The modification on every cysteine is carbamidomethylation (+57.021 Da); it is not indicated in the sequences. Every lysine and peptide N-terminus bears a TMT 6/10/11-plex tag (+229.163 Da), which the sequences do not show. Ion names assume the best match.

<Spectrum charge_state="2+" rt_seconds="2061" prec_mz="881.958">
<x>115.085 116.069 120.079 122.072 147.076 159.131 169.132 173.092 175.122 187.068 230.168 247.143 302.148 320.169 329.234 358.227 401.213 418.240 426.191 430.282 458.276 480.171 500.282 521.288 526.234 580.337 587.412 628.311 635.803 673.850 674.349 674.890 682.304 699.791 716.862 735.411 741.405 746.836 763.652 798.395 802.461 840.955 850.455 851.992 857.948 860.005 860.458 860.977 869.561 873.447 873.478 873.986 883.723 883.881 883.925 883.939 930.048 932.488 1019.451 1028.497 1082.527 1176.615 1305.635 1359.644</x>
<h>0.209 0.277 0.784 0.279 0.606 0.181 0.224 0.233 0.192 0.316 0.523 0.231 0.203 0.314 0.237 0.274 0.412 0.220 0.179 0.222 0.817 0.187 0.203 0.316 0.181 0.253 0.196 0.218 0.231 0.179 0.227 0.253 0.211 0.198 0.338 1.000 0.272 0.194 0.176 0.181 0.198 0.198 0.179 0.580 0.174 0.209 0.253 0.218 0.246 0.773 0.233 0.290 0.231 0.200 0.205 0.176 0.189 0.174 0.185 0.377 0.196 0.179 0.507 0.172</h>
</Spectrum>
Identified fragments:
| m/z | ion |
|---|---|
| 175.12 | y1 |
| 418.24 | y4 |
| 735.41 | y7 |
| 850.46 | y8 |
| 1305.64 | y13 |
| 329.23 | b1 |
| 458.28 | b2 |
| 741.41 | b5 |
| 1028.50 | b8 |
| 302.15 | y3-NH3 |
| 401.21 | y4-NH3 |
| 500.28 | y5-NH3 |
| 430.28 | a2 |
| 873.45 | parent-NH3++ |
| 120.08 | imm. F |
| 230.17 | tag ion |
Proposed sequence: VEPGETADAFVVSGR [very high]
PTMs: only the fixed ones
Chemical formula: C74[13C]4H124N19[15N]O26
Calculated monoisotopic mass: 1761.9100 Da
Share of listed intensity explained: 38%
Cleavages seen: 7 of 14
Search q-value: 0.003
Neutral mass: 1761.901 Da
Residues whose order the peaks leave open: P3-E5, T6-A7, A9-V11, V12-G14

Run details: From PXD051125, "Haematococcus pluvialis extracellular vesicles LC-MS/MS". Conditions of this sample: organism: Haematococcus pluvialis; material: extracellular vesicles from culture medium; treatment: high light (350 µmol/m2/s) and sodium acetate (45 mM) stress; extract: exosome protein extraction kit, tryptic peptides; method: TMT labelling, HPLC fractionation, LC-MS/MS. Digestion enzyme: trypsin.